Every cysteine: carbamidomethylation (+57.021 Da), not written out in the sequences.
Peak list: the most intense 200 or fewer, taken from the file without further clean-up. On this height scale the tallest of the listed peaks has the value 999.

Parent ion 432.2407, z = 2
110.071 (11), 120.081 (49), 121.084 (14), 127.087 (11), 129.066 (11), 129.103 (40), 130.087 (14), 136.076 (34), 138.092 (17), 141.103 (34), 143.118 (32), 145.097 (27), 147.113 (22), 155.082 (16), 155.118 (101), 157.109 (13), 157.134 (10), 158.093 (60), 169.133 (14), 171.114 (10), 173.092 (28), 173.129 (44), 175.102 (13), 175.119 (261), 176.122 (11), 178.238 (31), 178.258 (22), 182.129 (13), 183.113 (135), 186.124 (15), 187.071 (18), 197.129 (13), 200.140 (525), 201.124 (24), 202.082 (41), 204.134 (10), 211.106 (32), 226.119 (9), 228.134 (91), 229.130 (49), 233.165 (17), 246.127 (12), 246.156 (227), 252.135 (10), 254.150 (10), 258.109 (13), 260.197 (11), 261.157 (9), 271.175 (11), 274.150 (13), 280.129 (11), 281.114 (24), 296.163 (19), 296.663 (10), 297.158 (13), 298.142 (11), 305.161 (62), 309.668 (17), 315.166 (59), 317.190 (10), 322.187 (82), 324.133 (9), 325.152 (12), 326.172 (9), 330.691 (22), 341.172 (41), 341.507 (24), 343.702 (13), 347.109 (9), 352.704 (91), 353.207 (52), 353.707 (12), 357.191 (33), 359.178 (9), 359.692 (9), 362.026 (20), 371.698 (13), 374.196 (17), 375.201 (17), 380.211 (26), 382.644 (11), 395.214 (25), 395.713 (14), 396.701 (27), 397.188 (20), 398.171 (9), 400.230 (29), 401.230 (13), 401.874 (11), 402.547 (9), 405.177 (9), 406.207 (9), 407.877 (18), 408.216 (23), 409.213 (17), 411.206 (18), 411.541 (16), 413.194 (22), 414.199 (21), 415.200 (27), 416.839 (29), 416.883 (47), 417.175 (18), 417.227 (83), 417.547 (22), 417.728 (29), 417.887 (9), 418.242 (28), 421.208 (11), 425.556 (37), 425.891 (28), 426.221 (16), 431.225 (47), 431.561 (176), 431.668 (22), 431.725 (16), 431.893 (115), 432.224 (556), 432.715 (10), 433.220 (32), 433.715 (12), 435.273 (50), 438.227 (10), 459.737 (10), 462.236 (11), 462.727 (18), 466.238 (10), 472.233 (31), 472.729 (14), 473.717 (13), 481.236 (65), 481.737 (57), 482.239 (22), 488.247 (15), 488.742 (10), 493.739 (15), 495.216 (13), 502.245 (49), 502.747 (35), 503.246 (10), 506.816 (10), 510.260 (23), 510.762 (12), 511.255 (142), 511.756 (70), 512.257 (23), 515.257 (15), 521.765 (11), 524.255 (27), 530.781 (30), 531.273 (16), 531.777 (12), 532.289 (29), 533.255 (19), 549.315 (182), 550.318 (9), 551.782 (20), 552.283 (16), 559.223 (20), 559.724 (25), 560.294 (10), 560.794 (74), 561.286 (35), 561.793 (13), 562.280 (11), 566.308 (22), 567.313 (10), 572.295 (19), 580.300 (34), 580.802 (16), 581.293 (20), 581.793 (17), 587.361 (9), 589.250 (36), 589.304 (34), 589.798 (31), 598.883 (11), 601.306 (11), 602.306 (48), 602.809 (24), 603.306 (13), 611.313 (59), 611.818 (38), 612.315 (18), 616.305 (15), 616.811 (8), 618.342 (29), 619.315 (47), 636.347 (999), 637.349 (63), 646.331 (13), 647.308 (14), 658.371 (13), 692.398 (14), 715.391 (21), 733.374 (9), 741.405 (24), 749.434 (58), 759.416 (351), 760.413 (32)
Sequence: NLSNLFR
P(correct): 99%
Molecular formula: C38H62N12O11
Theoretical neutral mass: 862.4661 Da
Explained intensity: 37%
Cleavages seen: 6 of 6
Protein match: Xylose transport system permease protein XylH (Moth_2020, Q2RGX3)
Residues: 58-64
Species: Moorella thermoacetica
Precursor neutral mass: 862.467 Da
Order not fixed by the main ion series: none
Annotation: immonium F (120.081), immonium F iso1 (121.084), y1-H2O+ (157.109), y1-NH3+ (158.093), internal LS-CO (173.129), y1+ (175.119), y1+ iso1 (176.122), internal LS-H2O (183.113), a2+ (200.140), internal LS (201.124), internal SN (202.082), b2-NH3+ (211.106), b2+ (228.134), b3-H2O+ (297.158), b3-NH3+ (298.142), y2-NH3+ (305.161), y5-H2O++ (309.668), b3+ (315.166), y2+ (322.187), internal NLF (375.201), y3-NH3+ (418.242), y3+ (435.273), internal SNLF (462.236), y4-NH3+ (532.289), y4+ (549.315), y4+ iso1 (550.318), y5-H2O+ (618.342), y5-NH3+ (619.315), y5+ (636.347), y5+ iso1 (637.349), y6+ (749.434)

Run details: The sample analysed here came from Moorella thermoacetica ATCC 39073. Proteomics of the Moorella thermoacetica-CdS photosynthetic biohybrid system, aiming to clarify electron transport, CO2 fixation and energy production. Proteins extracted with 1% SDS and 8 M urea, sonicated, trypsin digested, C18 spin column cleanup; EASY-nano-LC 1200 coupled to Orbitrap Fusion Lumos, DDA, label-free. The sample: strain: ATCC 39073. Proteins were cut into peptides with trypsin. Instrument: Orbitrap Fusion Lumos (fragmentation by HCD).